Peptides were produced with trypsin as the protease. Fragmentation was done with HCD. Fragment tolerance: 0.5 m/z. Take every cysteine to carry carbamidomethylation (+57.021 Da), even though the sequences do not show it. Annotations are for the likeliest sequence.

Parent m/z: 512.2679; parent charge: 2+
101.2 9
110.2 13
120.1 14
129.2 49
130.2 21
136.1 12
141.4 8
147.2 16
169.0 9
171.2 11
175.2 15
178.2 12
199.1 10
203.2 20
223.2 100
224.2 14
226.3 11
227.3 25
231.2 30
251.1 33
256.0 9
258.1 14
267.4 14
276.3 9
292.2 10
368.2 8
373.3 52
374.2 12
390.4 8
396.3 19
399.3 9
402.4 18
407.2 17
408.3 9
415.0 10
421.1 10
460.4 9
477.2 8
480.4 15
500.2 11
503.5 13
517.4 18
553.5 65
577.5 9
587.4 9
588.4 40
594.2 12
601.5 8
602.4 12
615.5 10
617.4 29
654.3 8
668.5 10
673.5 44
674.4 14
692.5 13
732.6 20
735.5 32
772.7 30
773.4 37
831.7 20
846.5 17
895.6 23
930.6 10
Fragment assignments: 101.2 a1, 136.1 immonium Y, 175.2 y1, 292.2 b2, 373.3 y3, 374.2 y3 iso1, 407.2 b3, 503.5 prec-H2O++, 617.4 y5, 732.6 y6 or b6-H2O, 895.6 y7
Rank 1: KYDPM(+15.99)VVR
Conf.: 0.90
Other possibilities: none in contention
Modifications: oxidation on M5
Theoretical neutral mass: 1022.5219 Da
Backbone bonds with an ion: 5 of 7
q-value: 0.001
Source protein: Cysteine--tRNA ligase (cysS, Q9RTT6)
Position in protein: 308-315
Protein's organism: Deinococcus radiodurans
Precursor neutral mass: 1022.521 Da